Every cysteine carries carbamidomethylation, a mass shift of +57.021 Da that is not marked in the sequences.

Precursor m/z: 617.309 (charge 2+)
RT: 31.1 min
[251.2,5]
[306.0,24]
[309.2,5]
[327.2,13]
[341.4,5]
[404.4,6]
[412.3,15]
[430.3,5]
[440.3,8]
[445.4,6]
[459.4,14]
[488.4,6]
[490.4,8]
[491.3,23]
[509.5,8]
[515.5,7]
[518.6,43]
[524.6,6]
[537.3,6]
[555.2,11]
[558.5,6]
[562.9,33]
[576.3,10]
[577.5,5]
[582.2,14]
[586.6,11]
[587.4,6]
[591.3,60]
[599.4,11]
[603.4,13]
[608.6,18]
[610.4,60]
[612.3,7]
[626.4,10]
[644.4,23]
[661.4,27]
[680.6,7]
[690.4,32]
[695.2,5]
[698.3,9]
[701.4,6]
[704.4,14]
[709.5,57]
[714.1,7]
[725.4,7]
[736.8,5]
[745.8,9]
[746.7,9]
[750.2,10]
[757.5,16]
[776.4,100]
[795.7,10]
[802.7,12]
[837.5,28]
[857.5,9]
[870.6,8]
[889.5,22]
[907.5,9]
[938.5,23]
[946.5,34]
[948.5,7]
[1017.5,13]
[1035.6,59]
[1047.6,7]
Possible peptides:
  EGTGIDAVSWAK (near certain)
Modifications: none
Molecular formula: C54H84N14O19
Matched intensity: 30%
Bond coverage: 7 of 11
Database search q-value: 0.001
Order not shown by the fragments: E1-G2, A7-V8, W10-K12
Annotation: b4-H2O at 327.2, y3 at 404.4, a5 at 430.3, b5-H2O at 440.3, y8^2 at 445.4, y4 at 491.3, b6-H2O at 555.2, precursor-H2O^2 at 608.6, b7-H2O at 626.4, b7 or y6-NH3 at 644.4, y6 at 661.4, b8-H2O at 725.4, y7 at 776.4, y8 at 889.5, y9 at 946.5, y10 at 1047.6

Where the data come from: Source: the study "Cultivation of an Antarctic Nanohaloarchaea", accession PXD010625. The study cultivates the Antarctic nanohaloarchaeon Candidatus Nanohaloarchaeum antarcticus and shows it depends on the haloarchaeal host Halorubrum lacusprofundi. Proteomics of an enrichment co-culture rich in the nanohaloarchaeon assessed its metabolic pathways and the very large SPEARE protein. Protein from one culture was separated by gel electrophoresis into molecular-weight slices, and each slice was analysed. The sample: run type: fraction series; organism: Candidatus Nanohaloarchaeum antarcticus with Halorubrum lacusprofundi (enrichment co-culture); material: cells (whole cell protein extract); extract: SDS-PAGE gel slice, in-gel trypsin digest; fraction: gel slice below 52 kDa. The digest was prepared with trypsin. Recorded on Orbitrap Fusion Lumos. Low-resolution MS/MS; allow 0.5 m/z on fragment masses.